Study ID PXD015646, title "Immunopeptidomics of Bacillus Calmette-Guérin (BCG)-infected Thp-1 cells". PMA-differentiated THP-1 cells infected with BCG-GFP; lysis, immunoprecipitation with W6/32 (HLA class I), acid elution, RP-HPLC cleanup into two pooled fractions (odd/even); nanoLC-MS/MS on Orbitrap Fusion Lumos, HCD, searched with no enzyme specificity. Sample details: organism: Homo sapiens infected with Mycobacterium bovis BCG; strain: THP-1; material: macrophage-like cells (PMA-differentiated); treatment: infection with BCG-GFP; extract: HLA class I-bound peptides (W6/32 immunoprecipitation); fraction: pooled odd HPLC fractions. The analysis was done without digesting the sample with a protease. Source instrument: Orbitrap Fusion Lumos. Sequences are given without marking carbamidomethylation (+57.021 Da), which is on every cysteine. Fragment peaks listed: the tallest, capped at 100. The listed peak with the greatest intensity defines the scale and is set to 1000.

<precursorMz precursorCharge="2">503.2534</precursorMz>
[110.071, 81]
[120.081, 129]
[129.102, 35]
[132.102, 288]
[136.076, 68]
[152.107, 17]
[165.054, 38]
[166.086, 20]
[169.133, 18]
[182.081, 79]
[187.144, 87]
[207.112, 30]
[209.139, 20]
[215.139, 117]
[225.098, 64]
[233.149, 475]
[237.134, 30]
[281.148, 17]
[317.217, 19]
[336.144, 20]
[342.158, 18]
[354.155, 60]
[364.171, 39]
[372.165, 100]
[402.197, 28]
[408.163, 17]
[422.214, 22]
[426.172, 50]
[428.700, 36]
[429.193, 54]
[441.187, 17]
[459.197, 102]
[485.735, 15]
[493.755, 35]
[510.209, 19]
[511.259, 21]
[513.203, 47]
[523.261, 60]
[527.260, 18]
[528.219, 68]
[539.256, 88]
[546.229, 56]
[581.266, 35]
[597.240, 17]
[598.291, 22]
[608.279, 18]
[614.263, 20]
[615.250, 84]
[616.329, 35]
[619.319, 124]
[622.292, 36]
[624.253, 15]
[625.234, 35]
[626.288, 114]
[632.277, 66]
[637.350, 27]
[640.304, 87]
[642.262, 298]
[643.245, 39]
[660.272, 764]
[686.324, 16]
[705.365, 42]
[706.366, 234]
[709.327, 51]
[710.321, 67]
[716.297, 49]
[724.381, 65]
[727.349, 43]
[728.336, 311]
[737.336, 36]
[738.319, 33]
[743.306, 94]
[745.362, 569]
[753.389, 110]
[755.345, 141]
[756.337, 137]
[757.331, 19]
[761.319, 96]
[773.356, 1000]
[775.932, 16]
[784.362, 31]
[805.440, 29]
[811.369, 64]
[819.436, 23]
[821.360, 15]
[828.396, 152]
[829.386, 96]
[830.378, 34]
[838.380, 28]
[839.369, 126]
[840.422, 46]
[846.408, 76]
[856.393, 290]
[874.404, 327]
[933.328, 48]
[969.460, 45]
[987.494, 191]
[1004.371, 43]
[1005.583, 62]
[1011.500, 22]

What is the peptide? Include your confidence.
1. FSHSSNLTL (99%)

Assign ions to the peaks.
132.102 [y1]; 233.149 [y2]; 372.165 [b3]; 459.197 [b4]; 546.229 [b5]; 660.272 [b6]; 773.356 [b7]; 874.404 [b8]; 215.139 [y2-H2O]; 616.329 [y6-H2O]; 753.389 [y7-H2O]; 840.422 [y8-H2O]; 354.155 [b3-H2O]; 441.187 [b4-H2O]; 528.219 [b5-H2O]; 642.262 [b6-H2O]; 643.245 [b6-NH3]; 755.345 [b7-H2O]; 856.393 [b8-H2O]; 428.700 [b8-H2O++]; 429.193 [b8-NH3++]; 207.112 [a2]; 632.277 [a6]; 745.362 [a7]; 846.408 [a8]; 225.098 [SH internal]; 402.197 [SSNL internal]; 426.172 [HSSN internal]; 110.071 [immonium H]; 120.081 [immonium F]

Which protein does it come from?
Zinc finger and SCAN domain-containing protein 21 (ZSCAN21, Q9Y5A6, Homo sapiens), residues 314 to 322.

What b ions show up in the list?
b3, b4, b5, b6, b7 and b8.